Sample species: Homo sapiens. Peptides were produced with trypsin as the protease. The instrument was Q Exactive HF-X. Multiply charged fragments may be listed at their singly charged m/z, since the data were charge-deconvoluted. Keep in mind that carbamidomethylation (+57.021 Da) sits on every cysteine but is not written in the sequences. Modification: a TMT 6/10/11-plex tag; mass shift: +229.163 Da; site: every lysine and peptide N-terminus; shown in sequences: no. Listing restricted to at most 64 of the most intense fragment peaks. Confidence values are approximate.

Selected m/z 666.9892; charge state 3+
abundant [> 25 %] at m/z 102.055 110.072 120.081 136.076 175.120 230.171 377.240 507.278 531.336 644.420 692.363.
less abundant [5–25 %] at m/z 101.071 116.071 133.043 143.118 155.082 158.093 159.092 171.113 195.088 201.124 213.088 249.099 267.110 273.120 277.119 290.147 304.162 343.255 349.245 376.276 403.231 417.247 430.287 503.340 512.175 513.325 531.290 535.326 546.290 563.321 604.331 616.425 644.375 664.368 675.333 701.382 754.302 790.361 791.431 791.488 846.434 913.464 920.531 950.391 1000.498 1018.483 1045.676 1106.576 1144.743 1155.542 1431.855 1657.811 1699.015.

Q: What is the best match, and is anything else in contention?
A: LSTIFEECDEELER (firm, 99%)

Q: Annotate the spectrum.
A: 120.081 = Imm-F, 175.120 = y1, 230.171 = whole tag, 531.336 = b3, 102.055 = Imm-E, 644.420 = b4, 675.333 = y5, 513.325 = b3-18, 430.287 = b2, 791.488 = b5, 790.361 = y6, 158.093 = y1-17, 950.391 = y7, 343.255 = b1, 417.247 = y3, 616.425 = a4, 546.290 = y4, 133.043 = Imm-C(cam), 503.340 = a3, 304.162 = y2, 920.531 = b6